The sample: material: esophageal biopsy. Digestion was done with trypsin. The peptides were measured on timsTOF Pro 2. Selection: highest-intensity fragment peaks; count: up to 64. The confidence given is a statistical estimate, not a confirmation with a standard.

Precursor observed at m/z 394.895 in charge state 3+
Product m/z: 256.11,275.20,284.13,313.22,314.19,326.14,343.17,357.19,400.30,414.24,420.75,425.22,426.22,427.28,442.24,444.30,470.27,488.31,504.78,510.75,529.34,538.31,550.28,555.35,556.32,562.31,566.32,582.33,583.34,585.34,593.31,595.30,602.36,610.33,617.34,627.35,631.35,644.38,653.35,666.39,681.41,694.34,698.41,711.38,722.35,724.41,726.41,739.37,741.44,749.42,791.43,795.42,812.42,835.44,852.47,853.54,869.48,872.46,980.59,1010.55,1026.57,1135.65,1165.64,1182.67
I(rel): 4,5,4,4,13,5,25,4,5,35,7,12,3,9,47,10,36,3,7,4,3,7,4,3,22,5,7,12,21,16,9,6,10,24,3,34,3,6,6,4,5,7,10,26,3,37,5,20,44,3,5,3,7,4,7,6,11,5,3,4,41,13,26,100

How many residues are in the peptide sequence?
Residue count: 10.

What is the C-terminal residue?
Residue: arginine (R).

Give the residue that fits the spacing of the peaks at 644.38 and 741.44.
The spacing of 97.06 matches proline (P), whose residue mass is 97.05.

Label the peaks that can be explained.
314.19: y2-NH3
326.14: b3-NH3
343.17: b3
414.24: a4
420.75: y7++
427.28: y3-NH3
442.24: b4
444.30: y3
470.27: internal AELR
504.78: b9++
556.32: y4-NH3
582.33: a6
593.31: b6-NH3
610.33: b6
627.35: y5-NH3
644.38: y5
711.38: a7
722.35: b7-NH3
724.41: y6-NH3
739.37: b7
741.44: y6
835.44: b8-NH3
852.47: b8
1026.57: y9
1182.67: precursor

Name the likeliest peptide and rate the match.
RGEVPAELRR (confidence 99%)

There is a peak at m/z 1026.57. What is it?
m/z 1026.57 is y9: the last 9 residues (GEVPAELRR), charge 1+.